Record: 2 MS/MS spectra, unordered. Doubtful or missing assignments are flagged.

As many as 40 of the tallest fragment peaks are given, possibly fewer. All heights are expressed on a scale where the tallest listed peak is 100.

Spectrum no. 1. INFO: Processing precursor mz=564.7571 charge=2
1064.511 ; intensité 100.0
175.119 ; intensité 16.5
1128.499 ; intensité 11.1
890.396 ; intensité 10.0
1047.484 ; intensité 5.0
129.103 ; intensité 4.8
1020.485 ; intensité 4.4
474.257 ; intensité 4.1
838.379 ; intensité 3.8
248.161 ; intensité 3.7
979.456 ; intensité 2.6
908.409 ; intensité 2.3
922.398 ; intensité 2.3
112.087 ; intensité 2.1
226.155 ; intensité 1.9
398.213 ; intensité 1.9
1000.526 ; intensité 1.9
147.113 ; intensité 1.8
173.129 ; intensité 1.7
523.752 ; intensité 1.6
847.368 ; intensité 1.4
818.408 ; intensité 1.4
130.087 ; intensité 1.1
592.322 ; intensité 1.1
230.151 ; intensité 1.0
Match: unidentified

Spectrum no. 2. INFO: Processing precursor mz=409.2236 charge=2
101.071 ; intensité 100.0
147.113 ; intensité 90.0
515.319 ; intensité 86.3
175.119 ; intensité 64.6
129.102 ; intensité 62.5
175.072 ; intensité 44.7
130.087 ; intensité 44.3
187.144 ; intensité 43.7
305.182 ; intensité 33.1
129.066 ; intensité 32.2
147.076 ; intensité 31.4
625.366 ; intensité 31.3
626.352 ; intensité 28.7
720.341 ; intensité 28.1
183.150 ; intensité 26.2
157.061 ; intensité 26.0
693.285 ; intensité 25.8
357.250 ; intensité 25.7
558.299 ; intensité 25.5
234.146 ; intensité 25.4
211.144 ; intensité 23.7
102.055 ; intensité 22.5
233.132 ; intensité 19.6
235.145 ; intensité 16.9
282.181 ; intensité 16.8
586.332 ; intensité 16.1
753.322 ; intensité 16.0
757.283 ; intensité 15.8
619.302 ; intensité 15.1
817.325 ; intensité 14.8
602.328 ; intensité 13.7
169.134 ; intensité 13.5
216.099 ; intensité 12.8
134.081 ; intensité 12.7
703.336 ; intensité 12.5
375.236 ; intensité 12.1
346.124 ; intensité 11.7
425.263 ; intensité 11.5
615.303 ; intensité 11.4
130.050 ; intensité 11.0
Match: SSQPLASK (prob. 0.90)
Annotated peaks: {"147.113": "y1", "234.146": "y2", "305.182": "y3", "515.319": "y5", "175.072": "b2", "129.102": "y1-H2O", "130.087": "y1-NH3", "625.366": "y6-H2O", "626.352": "y6-NH3", "157.061": "b2-H2O", "147.076": "a2", "282.181": "internal PLA", "101.071": "imm. Q"}

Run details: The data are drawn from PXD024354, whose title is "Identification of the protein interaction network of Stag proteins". organism=Homo sapiens. The proteins underwent trypsin digestion. Instrument: Q Exactive. Charge deconvolution was applied to those fragments whose charge was readable.